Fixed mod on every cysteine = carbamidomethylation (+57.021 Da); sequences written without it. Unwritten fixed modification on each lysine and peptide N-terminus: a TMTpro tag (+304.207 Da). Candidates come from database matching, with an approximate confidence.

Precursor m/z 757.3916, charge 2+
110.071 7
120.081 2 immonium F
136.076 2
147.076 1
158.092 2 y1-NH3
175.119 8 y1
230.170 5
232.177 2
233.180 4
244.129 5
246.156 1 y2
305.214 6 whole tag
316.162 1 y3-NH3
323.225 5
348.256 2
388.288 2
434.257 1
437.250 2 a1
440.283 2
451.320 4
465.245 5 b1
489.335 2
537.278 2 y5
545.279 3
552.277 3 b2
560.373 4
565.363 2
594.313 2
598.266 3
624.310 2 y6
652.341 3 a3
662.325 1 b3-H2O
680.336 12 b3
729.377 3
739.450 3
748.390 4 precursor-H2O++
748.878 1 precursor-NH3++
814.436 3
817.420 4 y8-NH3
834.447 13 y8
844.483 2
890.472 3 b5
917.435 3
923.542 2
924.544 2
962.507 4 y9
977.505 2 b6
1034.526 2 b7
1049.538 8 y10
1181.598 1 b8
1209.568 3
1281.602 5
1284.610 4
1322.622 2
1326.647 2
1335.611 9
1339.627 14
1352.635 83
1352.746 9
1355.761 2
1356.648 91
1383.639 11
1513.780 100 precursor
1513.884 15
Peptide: CSQPLSGFSAR
Confidence in the match: confident
Modified residues: only the fixed ones | Elemental formula: C58[13C]7H105N17[15N]2O20S | Precursor mass error: +0.5 ppm | Share of listed intensity explained: 38% | Bonds covered: 9 of 10 | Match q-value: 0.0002 | Precursor neutral mass: 1512.769 Da

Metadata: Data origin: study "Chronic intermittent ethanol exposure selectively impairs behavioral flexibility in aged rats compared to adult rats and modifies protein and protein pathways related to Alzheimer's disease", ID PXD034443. Sample source (organism): Rattus norvegicus. The sample: material: hippocampus; time: aged (70 weeks old at start); tmt mix: ethanol gavage and water gavage rats; fraction: 4. Enzyme: trypsin. Instrument | Q Exactive HF.